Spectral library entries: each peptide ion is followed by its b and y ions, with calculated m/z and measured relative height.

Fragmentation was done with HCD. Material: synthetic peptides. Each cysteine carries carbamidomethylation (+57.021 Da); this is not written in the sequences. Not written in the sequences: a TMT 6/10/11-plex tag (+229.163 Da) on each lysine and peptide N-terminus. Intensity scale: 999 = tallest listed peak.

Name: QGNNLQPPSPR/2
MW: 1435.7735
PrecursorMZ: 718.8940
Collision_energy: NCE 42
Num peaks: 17
175.1190 310 y1
272.1717 440 y2
341.1876 40 y6^2+
358.2288 629 b1
415.2502 210 b2
456.2565 160 y4
529.2932 290 b3
553.3093 999 y5
643.3361 989 b4
681.3679 110 y6
756.4202 470 b5
794.4519 80 y7
884.4788 440 b6
908.4948 60 y8
981.5315 10 b7
1022.5378 40 y9
1079.5592 180 y10

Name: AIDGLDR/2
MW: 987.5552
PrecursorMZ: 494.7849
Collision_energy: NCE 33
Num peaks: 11
175.1190 999 y1
290.1459 30 y2
301.2073 200 b1
414.2914 140 b2
460.2514 969 y4
529.3184 859 b3
575.2784 70 y5
586.3398 250 b4
688.3624 90 y6
699.4238 160 b5
814.4508 430 b6

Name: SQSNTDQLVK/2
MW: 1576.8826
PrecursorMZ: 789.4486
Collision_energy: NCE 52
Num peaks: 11
317.2022 999 b1
376.2757 749 y1
445.2608 589 b2
475.3441 240 y2
532.2928 310 b3
588.4282 80 y3
646.3358 340 b4
716.4868 30 y4
747.3834 70 b5
862.4104 529 b6
990.4690 80 b7

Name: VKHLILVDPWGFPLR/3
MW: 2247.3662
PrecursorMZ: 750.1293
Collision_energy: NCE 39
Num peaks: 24
175.1190 130 y1
329.2386 80 b1
343.7519 120 b2^2+
385.2558 70 y3
412.2813 549 b3^2+
468.8234 509 b4^2+
525.3654 280 b5^2+
581.9075 150 b6^2+
589.3456 80 y5
631.4417 40 b7^2+
686.4965 50 b2
688.9551 140 b8^2+
775.4250 50 y6
823.5554 50 b3
872.4777 999 y7
936.6395 30 b4
987.5047 30 y8
1049.7235 30 b5
1086.5731 30 y9
1199.6571 40 y10
1312.7412 40 y11
1376.9030 20 b8
1425.8253 10 y12
1562.8842 10 y13

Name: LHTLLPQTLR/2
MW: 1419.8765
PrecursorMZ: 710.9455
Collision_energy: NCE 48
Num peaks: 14
175.1190 919 y1
288.2030 130 y2
343.2543 999 b1
389.2507 110 y3
480.3132 639 b2
517.3093 60 y4
581.3608 599 b3
614.3621 519 y5
694.4449 380 b4
727.4461 160 y6
807.5290 180 b5
840.5302 130 y7
941.5778 200 y8
1078.6367 80 y9

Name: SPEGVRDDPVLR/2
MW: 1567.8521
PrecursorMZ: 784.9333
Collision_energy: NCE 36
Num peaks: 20
175.1190 240 y1
288.2030 20 y2
317.2022 70 b1
484.3242 999 y4
485.7614 10 b7^2+
513.7881 40 y9^2+
543.2749 150 b8^2+
599.3511 90 y5
626.8359 30 y11^2+
641.3354 20 b10^2+
697.8775 30 b11^2+
699.3875 10 b5
714.3781 10 y6
855.4886 30 b6
970.5155 110 b7
1026.5691 10 y9
1085.5425 619 b8
1252.6644 10 y11
1281.6637 10 b10
1394.7477 40 b11

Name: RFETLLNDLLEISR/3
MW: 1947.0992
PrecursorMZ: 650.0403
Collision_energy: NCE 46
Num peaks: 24
175.1190 569 y1
193.6393 110 b1^2+
262.1510 170 y2
331.6948 370 b3^2+
375.2350 390 y3
382.2186 390 b4^2+
386.2713 110 b1
438.7607 320 b5^2+
495.3027 150 b6^2+
504.2776 380 y4
552.3242 160 b7^2+
609.8376 999 b8^2+
617.3617 579 y5
662.3823 150 b3
666.3797 110 b9^2+
730.4457 450 y6
763.4300 160 b4
787.4430 30 b11^2+
845.4727 170 y7
876.5141 140 b5
959.5156 180 y8
989.5981 40 b6
1072.5997 70 y9
1218.6680 120 b8

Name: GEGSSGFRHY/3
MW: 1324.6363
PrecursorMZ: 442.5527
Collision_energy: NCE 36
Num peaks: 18
182.0812 270 y1
287.1917 240 b1
319.1401 250 y2
383.6852 80 y6^2+
416.2343 689 b2
473.2557 999 b3
475.2412 200 y3
504.2590 380 b8^2+
560.2878 370 b4
572.7885 40 b9^2+
622.3096 210 y4
647.3198 90 b5
679.3311 589 y5
704.3412 190 b6
766.3631 360 y6
851.4097 100 b7
853.3951 60 y7
1007.5108 60 b8

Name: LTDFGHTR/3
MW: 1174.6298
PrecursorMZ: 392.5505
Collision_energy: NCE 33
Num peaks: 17
175.1190 140 y1
207.1164 330 y3^2+
235.6271 190 y4^2+
276.1666 300 y2
309.1613 180 y5^2+
343.2543 180 b1
413.2256 240 y3
417.1987 10 y7^2+
444.3019 140 b2
470.2470 509 y4
501.2663 10 b7^2+
559.3289 999 b3
617.3154 90 y5
706.3973 50 b4
732.3423 20 y6
763.4188 90 b5
833.3900 20 y7